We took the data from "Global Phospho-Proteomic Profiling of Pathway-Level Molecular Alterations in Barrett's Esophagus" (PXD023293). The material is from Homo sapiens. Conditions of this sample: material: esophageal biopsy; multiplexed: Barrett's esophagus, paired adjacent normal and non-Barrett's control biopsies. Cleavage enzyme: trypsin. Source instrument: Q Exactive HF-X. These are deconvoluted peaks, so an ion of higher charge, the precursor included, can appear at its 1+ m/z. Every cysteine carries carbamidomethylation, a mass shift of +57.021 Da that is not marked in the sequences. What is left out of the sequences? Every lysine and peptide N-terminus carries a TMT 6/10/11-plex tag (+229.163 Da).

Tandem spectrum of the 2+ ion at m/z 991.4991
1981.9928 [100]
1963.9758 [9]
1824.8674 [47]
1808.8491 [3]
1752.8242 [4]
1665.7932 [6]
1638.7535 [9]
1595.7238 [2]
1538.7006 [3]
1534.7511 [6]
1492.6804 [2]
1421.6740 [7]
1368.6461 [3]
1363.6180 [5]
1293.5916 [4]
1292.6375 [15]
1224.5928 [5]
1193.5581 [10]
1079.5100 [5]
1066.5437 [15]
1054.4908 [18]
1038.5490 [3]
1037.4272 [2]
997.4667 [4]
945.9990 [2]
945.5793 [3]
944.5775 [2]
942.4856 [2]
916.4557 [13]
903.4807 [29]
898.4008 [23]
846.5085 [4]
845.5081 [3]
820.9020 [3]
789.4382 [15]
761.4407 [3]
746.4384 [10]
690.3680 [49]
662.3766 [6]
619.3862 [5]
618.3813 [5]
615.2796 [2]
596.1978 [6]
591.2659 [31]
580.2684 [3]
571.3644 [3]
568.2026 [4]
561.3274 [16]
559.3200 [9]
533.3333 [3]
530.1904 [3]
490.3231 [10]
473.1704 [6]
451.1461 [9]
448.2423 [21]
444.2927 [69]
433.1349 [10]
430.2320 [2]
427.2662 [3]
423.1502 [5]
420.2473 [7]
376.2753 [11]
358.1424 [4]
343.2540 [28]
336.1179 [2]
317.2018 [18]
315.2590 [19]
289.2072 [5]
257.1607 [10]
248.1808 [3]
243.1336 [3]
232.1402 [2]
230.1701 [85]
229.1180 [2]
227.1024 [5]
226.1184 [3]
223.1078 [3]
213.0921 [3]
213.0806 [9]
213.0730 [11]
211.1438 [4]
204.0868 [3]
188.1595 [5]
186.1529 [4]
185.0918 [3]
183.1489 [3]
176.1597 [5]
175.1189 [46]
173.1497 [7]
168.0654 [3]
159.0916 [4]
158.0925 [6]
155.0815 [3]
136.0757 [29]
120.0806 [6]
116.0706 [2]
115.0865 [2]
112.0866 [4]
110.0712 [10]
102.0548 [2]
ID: SMLEVNYPMEN[Deamidated]GIVR
How sure: 99%
Mods: deamidation on N11; Calculated monoisotopic mass: 1980.9852 Da; Backbone bonds with an ion: 11 of 14; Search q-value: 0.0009
Interpreted peaks: imm E at 102.0548; imm R-NH3 at 112.0866; imm Y at 136.0757; y1-NH3 at 158.0925; y1 at 175.1189; tag ion at 230.1701; y2-NH3 at 257.1607; a1 at 289.2072; b1 at 317.2018; PME internal at 358.1424; a2 at 420.2473; y4-NH3 at 427.2662; b2-H2O at 430.2320; y4 at 444.2927; b2 at 448.2423; PMEN[Deamidated] internal at 473.1704; PMEN[Deamidated]G internal at 530.1904; a3 at 533.3333; y5 at 559.3200; b3 at 561.3274; a4 at 662.3766; b4 at 690.3680; a5 at 761.4407; b5 at 789.4382; b6 at 903.4807; y8 at 916.4557; a7 at 1038.5490; b7 at 1066.5437; y9 at 1079.5100; y10 at 1193.5581; y11 at 1292.6375; y12 at 1421.6740; y13 at 1534.7511; b11 at 1538.7006; b12 at 1595.7238; y14 at 1665.7932; precursor at 1981.9928